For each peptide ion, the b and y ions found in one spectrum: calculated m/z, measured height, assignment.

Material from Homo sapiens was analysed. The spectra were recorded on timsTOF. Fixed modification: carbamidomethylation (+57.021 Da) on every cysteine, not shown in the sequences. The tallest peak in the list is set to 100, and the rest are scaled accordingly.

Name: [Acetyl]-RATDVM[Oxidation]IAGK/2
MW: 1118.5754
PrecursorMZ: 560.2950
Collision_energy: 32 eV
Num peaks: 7
371.204 38 b3
486.231 23 b4
535.291 74 y5
585.299 58 b5
634.359 36 y6
749.386 100 y7
845.419 37 b7

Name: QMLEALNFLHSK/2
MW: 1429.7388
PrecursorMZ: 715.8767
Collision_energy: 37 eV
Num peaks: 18
234.145 44 y2
260.106 70 b2
371.204 38 y3
373.190 45 b3
484.288 21 y4
502.233 33 b4
573.270 26 b5
631.356 55 y5
686.354 23 b6
745.399 48 y6
858.483 46 y7
929.520 100 y8
947.466 43 b8
1058.563 14 y9
1060.550 26 b9
1171.647 22 y10
1197.609 37 b10
1302.688 14 y11

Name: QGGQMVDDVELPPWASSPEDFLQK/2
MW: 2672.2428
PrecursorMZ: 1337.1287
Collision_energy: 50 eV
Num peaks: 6
601.276 57 b6
930.399 93 b9
1050.510 100 y9
1172.525 83 b11
1501.732 98 y13
1552.710 28 b14

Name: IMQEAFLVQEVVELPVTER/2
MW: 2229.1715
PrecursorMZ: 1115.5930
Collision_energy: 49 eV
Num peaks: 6
502.233 75 b4
573.270 56 b5
601.330 47 y5
714.414 29 y6
720.339 40 b6
843.457 100 y7

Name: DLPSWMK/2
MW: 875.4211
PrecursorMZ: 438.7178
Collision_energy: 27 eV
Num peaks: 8
229.118 12 b2
278.153 50 y2
326.171 15 b3
464.233 21 y3
551.265 32 y4
599.282 37 b5
648.317 100 y5
761.401 11 y6

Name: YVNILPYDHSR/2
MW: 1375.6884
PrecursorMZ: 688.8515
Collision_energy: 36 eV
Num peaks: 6
377.182 58 b3
399.210 87 y3
490.266 58 b4
774.353 100 y6
887.437 38 y7
1115.552 71 b9

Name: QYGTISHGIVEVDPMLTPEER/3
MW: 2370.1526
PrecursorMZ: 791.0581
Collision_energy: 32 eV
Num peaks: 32
304.162 11 y2
316.156 49 y5^2
479.243 34 b9^2
486.745 100 y8^2
528.777 60 b10^2
530.257 25 y4
544.258 37 y9^2
563.282 11 b5
593.299 37 b11^2
593.792 7 y10^2
631.305 77 y5
642.833 29 b12^2
658.314 17 y11^2
700.346 46 b13^2
744.389 49 y6
748.873 22 b14^2
787.373 16 b7
814.393 25 b15^2
861.430 11 y15^2
870.935 28 b16^2
875.429 23 y7
921.459 23 b17^2
957.479 12 b9
972.482 40 y8
1040.523 27 y19^2
1056.547 13 b10
1087.509 21 y9
1122.054 29 y20^2
1185.590 16 b11
1186.577 15 y10
1284.658 8 b12
1399.685 13 b13